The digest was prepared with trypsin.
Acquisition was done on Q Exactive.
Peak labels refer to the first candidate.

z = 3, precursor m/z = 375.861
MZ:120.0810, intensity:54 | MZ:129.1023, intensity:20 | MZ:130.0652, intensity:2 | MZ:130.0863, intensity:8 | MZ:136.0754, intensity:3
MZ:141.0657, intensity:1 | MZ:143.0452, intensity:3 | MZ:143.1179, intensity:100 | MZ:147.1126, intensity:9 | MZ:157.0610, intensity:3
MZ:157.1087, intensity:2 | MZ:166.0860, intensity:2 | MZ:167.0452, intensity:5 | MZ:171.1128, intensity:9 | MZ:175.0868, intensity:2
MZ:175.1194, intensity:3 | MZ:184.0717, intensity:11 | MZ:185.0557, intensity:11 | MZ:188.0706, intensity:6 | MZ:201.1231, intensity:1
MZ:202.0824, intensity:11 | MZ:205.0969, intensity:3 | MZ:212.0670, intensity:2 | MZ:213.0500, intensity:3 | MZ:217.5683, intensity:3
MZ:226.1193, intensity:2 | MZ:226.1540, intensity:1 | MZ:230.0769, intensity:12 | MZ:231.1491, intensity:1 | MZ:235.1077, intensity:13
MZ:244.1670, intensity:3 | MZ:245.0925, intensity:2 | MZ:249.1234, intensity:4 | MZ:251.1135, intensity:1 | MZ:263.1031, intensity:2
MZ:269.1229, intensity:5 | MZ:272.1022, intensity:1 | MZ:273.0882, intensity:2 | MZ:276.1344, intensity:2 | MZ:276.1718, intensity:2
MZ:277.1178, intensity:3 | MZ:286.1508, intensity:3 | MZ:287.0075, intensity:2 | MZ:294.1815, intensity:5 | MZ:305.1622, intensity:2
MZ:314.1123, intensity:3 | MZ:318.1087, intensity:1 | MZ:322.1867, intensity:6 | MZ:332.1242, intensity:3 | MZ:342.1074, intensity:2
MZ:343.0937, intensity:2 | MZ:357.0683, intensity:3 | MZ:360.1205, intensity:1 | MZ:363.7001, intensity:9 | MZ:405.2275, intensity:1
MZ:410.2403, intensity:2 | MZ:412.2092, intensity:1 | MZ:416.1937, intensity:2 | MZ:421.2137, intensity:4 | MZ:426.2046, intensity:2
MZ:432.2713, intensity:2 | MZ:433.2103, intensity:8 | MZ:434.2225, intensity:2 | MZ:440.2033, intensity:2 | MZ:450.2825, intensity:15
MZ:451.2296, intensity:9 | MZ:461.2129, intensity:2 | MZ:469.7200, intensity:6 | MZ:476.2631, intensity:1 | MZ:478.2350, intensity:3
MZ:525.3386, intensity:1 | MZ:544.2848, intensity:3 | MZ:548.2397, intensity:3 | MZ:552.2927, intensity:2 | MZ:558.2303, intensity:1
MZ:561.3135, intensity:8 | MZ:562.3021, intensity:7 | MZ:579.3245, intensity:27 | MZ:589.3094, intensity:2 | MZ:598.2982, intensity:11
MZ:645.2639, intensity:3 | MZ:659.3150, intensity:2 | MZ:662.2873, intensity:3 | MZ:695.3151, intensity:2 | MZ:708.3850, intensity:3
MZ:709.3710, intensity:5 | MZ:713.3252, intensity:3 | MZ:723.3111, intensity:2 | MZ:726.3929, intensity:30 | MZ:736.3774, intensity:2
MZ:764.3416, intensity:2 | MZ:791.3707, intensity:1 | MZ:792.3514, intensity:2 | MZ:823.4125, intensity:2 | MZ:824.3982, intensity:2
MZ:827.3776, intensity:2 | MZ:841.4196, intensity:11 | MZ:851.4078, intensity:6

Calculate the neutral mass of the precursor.
Using (m/z − 1.00728) × 3, the mass is 1124.561 Da.

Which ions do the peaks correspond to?
147.1126: y1
294.1815: y2
450.2825: y3
579.3245: y4
726.3929: y5
363.7001: y5 2+
841.4196: y6
421.2137: y6 2+
478.2350: y7 2+
171.1128: b2
129.1023: y1-H2O
130.0863: y1-NH3
276.1718: y2-H2O
432.2713: y3-H2O
561.3135: y4-H2O
562.3021: y4-NH3
708.3850: y5-H2O
709.3710: y5-NH3
823.4125: y6-H2O
824.3982: y6-NH3
412.2092: y6-H2O 2+
469.7200: y7-NH3 2+
143.1179: a2
202.0824: int. ND-CO
230.0769: int. ND
235.1077: int. DF-CO
249.1234: int. FE-CO
263.1031: int. DF
277.1178: int. FE
286.1508: int. ER
120.0810: imm. F

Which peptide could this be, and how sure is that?
- GLNDFERFK, 99%

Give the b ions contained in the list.
b2.

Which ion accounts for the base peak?
At m/z 143.1179 the ion is a2, which denotes the first 2 residues (GL), charge 1+, minus CO.

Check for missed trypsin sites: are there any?
1 left uncut: after R7.